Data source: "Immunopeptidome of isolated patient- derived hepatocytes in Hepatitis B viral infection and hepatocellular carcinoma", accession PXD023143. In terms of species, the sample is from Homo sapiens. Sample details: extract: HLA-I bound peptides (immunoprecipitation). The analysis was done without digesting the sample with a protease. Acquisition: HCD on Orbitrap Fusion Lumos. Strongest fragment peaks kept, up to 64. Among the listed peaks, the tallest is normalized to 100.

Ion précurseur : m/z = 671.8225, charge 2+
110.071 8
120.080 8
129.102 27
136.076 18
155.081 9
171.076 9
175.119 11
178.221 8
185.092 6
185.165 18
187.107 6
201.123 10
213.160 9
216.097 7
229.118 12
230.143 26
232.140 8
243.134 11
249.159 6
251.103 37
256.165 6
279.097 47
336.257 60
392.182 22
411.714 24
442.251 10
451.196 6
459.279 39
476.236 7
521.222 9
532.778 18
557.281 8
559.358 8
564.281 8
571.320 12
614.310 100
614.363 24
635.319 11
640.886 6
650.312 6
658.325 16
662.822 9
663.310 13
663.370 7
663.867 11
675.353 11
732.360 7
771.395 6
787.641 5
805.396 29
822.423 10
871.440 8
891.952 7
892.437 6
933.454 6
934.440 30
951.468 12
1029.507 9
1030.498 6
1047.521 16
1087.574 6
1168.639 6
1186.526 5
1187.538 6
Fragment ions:
  175.119 y1
  232.140 y2
  459.279 y4
  675.353 y6
  822.423 y7
  411.714 y7++
  951.468 y8
  476.236 y8++
  532.778 y9++
  614.310 y10++
  279.097 b2
  392.182 b3
  521.222 b4
  442.251 y4-NH3
  557.281 y5-NH3
  658.325 y6-NH3
  805.396 y7-NH3
  933.454 y8-H2O
  934.440 y8-NH3
  1047.521 y9-NH3
  251.103 a2
  662.822 p-H2O++
  663.310 p-NH3++
  243.134 LE internal
  120.080 imm F
  136.076 imm Y
Rank 1: DYLEFTDARGR
Reliability: 99%
PTMs: none | Formula: C58H87N17O20 | Mass error: -0.7 ppm | Backbone bonds with an ion: 8 of 10 | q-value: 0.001 | Taxon: Homo sapiens | Measured neutral mass: 1341.630 Da | Residues the ladder does not order: T6-D7, A8-R9